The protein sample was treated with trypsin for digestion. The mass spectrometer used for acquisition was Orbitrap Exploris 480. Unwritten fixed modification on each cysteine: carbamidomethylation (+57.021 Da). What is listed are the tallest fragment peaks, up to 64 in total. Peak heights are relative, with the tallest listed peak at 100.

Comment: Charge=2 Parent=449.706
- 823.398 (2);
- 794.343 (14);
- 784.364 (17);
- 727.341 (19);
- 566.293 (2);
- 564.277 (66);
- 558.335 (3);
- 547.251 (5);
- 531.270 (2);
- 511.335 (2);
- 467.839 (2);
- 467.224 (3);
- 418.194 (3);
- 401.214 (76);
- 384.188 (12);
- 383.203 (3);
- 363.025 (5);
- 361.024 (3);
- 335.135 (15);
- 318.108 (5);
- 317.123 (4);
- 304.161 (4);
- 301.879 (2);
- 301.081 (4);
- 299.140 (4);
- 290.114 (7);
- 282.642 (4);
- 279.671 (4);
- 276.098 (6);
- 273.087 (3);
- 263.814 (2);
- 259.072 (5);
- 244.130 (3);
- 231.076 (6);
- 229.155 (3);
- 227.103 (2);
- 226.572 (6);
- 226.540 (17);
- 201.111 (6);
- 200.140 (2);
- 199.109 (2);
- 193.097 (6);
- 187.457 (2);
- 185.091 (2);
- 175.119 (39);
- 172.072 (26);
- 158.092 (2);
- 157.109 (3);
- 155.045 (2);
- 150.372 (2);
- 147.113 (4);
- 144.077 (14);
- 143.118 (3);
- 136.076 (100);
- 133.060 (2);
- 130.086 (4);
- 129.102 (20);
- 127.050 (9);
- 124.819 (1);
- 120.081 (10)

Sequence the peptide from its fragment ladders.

The precursor is at m/z 449.706, its charge is 2+, and its neutral mass is 897.397 Da.

y fragments, read from the C-terminus, starting with one water and one proton (19.018):
y1 175.119: +156.101 = R
y2 304.161: +129.042 = E
y3 401.214: +97.053 = P
y4 564.277: +163.063 = Y
y5 727.341: +163.064 = Y
y6 784.364: +57.023 = G
The whole peptide (MH+) lies 114.04 above the last y ion, matching N

b ladder, starting at 1.007 for a proton, read from the N-terminus:
b2 172.072: +171.065 = a gap that could be G + N
b3 335.135: +163.063 = Y

The matching sequence is NGYYPER, which has a calculated mass of 897.398 Da.

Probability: 0.99
Ion assignments:
ion	m/z
Imm-Y	136.076
a2	144.077
b2-NH3	155.045
y1-H2O	157.109
y1-NH3	158.092
b2	172.072
y1	175.119
PE-CO internal	199.109
PE internal	227.103
y4^2	282.642
y2	304.161
b3-H2O	317.123
b3-NH3	318.108
b3	335.135
y3-H2O	383.203
y3-NH3	384.188
y3	401.214
y4-NH3	547.251
y4	564.277
y5	727.341
y6	784.364